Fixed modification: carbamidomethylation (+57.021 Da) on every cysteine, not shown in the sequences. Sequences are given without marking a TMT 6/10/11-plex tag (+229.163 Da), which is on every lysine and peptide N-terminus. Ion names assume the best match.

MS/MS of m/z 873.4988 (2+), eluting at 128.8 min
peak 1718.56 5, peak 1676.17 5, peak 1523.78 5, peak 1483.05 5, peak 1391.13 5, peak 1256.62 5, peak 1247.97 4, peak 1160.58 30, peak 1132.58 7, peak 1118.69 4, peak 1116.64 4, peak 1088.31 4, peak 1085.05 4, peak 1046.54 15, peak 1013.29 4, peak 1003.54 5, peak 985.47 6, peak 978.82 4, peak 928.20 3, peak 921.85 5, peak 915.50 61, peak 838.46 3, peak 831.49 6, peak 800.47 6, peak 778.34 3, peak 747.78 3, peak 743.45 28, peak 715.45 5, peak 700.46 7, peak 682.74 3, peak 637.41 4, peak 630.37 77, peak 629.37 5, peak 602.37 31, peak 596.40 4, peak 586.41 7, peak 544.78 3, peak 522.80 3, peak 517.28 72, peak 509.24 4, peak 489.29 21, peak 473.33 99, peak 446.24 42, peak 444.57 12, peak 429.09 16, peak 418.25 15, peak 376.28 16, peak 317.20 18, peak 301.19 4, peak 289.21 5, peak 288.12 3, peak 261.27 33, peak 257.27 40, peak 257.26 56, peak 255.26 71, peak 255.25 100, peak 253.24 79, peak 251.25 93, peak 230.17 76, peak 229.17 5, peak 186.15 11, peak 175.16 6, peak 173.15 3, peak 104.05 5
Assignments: 376.28 -> y1 +K | 473.33 -> y2 +P | 586.41 -> y3 +L | 700.46 -> y4 +N | 831.49 -> y5 +M | 1003.54 -> y7 +GD | 1116.64 -> y8 +I | 317.20 -> b1 +S | 446.24 -> b2 +E | 517.28 -> b3 +A | 630.37 -> b4 +I | 743.45 -> b5 +I | 800.47 -> b6 +G | 915.50 -> b7 +D | 1046.54 -> b8 +M | 1160.58 -> b9 +N | 289.21 -> a1 | 418.25 -> a2 | 489.29 -> a3 | 602.37 -> a4 | 715.45 -> a5 | 104.05 -> imm. M | 230.17 -> tag ion
Ranking:
1. SEAIIGDMNLPK: 0.99
Mods: only the fixed ones; Elemental formula: C71[13C]8H134N16[15N]2O23S; Calculated monoisotopic mass: 1744.9799 Da; Precursor mass error: +1.8 ppm; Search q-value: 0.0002; Protein: Aldo-keto reductase family 7, member A3 (aflatoxin aldehyde reductase) (A0A3Q2GI98); Species: Cyprinodon variegatus

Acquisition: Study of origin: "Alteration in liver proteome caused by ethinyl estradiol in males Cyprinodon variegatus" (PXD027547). Sample species: Cyprinodon variegatus. Experimental condition: run type: fraction series; material: liver; sex: male; TMT mix: 5 ethinyl estradiol 100 ng/L pools and 5 solvent control (DMSO) pools; time: 7 days exposure. The peptides come from proteins digested with trypsin. Measurements were performed with LTQ Orbitrap Elite as the instrument.